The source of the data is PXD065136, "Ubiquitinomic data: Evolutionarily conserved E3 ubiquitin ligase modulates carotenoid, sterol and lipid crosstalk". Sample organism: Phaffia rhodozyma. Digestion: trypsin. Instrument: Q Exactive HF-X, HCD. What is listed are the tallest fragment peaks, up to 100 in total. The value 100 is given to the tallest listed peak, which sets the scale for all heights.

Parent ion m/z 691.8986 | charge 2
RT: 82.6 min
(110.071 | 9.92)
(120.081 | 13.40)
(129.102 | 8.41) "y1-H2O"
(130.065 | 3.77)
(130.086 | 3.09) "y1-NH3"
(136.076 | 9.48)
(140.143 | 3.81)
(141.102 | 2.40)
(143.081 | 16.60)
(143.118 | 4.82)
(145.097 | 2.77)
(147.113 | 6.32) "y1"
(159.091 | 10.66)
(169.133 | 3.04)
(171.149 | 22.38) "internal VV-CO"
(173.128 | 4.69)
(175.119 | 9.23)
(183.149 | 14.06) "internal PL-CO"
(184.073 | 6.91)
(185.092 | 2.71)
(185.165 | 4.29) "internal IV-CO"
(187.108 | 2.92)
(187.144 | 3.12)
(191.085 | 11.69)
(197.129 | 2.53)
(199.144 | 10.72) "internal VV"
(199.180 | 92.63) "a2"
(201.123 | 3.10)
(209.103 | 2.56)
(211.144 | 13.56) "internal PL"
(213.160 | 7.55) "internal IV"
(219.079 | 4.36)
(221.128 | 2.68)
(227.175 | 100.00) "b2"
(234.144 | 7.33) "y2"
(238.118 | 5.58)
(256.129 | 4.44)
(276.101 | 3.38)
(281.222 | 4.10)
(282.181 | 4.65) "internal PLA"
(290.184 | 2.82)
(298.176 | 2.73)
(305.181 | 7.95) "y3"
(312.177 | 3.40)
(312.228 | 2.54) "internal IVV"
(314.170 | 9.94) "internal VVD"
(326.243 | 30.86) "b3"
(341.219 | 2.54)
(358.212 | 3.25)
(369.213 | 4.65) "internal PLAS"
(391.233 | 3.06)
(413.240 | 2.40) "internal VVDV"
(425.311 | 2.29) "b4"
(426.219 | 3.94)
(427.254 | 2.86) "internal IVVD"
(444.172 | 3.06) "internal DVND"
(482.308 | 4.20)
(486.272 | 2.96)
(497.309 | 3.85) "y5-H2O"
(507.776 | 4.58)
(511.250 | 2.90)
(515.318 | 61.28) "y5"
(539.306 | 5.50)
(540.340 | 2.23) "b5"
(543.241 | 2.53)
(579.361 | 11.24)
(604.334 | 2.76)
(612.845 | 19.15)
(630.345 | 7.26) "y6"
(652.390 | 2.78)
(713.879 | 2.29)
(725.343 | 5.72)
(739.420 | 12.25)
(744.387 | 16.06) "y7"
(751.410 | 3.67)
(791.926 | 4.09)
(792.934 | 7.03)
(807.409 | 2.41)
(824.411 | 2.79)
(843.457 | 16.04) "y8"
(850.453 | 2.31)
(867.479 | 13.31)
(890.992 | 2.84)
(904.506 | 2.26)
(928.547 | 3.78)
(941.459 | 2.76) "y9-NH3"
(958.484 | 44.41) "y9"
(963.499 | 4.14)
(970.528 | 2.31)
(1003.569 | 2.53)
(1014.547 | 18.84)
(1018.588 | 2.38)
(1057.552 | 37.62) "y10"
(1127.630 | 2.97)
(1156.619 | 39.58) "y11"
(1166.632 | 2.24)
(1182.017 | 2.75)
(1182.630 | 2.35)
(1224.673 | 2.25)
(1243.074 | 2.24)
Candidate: IIVVDVNDPLASK
Certainty: secure, 99%
Mods: none; Chemical formula: C62H107N15O20; Matched intensity: 63%; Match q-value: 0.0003; Species: Phaffia rhodozyma; Precursor neutral mass: 1381.783 Da